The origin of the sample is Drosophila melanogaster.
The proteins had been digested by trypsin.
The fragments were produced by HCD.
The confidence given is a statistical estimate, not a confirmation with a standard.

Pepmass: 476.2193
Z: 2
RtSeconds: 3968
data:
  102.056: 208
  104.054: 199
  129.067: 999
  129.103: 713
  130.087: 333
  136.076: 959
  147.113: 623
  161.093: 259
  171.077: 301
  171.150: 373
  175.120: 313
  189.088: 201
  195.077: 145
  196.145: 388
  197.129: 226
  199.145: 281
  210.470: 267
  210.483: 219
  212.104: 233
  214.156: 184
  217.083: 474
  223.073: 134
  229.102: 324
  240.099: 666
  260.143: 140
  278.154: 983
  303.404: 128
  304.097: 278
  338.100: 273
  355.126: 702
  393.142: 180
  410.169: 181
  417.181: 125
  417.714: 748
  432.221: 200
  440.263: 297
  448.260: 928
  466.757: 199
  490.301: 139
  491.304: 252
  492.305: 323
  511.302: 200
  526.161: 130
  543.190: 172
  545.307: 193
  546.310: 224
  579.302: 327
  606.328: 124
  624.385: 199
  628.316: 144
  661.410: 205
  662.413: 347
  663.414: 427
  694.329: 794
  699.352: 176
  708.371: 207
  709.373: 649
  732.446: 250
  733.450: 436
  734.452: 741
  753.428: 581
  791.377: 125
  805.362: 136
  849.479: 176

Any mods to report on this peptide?
None to report.

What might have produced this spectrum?
EQDMGIMK
Certainty: almost certain, 99%

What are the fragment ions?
{"a1": 102.06, "immonium M": 104.05, "y1-H2O": 129.10, "y1-NH3": 130.09, "y1": 147.11, "b2-H2O": 240.10, "y2-H2O": 260.14, "y2": 278.15, "int(DMG)": 304.10, "b3-H2O": 355.13, "int(DMGI)": 417.18, "y4": 448.26, "b5-H2O": 543.19, "y5": 579.30, "y6": 694.33, "y7-NH3": 805.36}
Further peaks fit a co-eluting peptide: VVEIAPAPR [z=2] - y1 175.12, b2 199.15, y4 440.26, y5 511.30, y6 624.39, y7 753.43